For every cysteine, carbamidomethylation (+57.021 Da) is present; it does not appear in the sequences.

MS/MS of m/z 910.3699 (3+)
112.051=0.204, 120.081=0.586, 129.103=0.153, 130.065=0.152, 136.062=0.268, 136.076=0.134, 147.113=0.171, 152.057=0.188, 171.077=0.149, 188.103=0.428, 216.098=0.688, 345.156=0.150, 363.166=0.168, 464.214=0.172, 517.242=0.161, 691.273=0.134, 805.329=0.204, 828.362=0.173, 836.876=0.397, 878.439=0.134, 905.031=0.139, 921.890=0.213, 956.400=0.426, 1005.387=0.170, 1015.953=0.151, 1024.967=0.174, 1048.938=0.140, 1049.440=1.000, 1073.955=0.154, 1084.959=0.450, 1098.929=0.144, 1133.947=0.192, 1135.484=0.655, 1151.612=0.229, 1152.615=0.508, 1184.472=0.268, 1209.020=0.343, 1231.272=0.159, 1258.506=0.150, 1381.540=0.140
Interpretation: NTFTAWSDEES(ph)DYEIDDRDVNK
Estimated confidence: low, 40%
Alternative assignments: NTFTAWS(ph)DEESDYEIDDRDVNK, very low, 20%
These differ only in where the modification sits.
Annotation under the best match:
112.051=0.204 <unassigned>, 120.081=0.586 <imm F>, 129.103=0.153 <y1-H2O>, 130.065=0.152 <unassigned>, 136.062=0.268 <unassigned>, 136.076=0.134 <imm Y>, 147.113=0.171 <y1>, 152.057=0.188 <unassigned>, 171.077=0.149 <unassigned>, 188.103=0.428 <a2>, 216.098=0.688 <b2>, 345.156=0.150 <b3-H2O>, 363.166=0.168 <b3>, 464.214=0.172 <b4>, 517.242=0.161 <b5-H2O>, 691.273=0.134 <unassigned>, 805.329=0.204 <unassigned>, 828.362=0.173 <unassigned>, 836.876=0.397 <unassigned>, 878.439=0.134 <unassigned>, 905.031=0.139 <unassigned>, 921.890=0.213 <unassigned>, 956.400=0.426 <unassigned>, 1005.387=0.170 <unassigned>, 1015.953=0.151 <unassigned>, 1024.967=0.174 <unassigned>, 1048.938=0.140 <y17-H3PO4++>, 1049.440=1.000 <unassigned>, 1073.955=0.154 <unassigned>, 1084.959=0.450 <unassigned>, 1098.929=0.144 <unassigned>, 1133.947=0.192 <unassigned>, 1135.484=0.655 <unassigned>, 1151.612=0.229 <unassigned>, 1152.615=0.508 <unassigned>, 1184.472=0.268 <unassigned>, 1209.020=0.343 <unassigned>, 1231.272=0.159 <unassigned>, 1258.506=0.150 <unassigned>, 1381.540=0.140 <unassigned>

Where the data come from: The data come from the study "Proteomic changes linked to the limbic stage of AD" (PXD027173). The biological source of the sample is Homo sapiens. Protein cleavage by trypsin. Fragmentation: HCD; instrument: Q Exactive HF.